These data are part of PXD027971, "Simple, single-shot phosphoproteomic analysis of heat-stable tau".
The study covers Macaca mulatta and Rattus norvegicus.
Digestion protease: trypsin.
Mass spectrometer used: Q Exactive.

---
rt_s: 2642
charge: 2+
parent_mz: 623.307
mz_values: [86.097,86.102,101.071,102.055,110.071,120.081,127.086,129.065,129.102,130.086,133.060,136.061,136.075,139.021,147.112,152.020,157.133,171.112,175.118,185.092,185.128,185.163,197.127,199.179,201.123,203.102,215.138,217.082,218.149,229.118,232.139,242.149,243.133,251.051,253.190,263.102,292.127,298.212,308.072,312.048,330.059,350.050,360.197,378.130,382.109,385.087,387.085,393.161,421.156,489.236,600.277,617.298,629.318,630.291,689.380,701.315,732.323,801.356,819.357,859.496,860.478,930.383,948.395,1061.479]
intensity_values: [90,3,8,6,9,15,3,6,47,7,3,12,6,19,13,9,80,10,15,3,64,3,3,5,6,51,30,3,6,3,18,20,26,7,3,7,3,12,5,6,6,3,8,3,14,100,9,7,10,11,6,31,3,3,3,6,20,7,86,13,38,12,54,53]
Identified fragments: y1 175.12, y2 232.14, y3 360.20, y4 489.24, y5 617.30, y6 732.32, y7 819.36, y8 948.40, y9 1061.48, b2 185.13, b3 298.21, y5-NH3 600.28, y8-H2O 930.38, a2 157.13, int. LE-CO 215.14, int. ES 217.08, int. LE 243.13, Imm-L/I 86.10, Imm-Q 101.07, Imm-E 102.06
Leading candidate: AILESDQEQGR, 99%
Modified residues: none | Elemental formula: C50H84N16O21 | Matched intensity: 55% | Bond coverage: 9 of 10 | Species: Macaca mulatta | Residues whose order the peaks leave open: A1-I2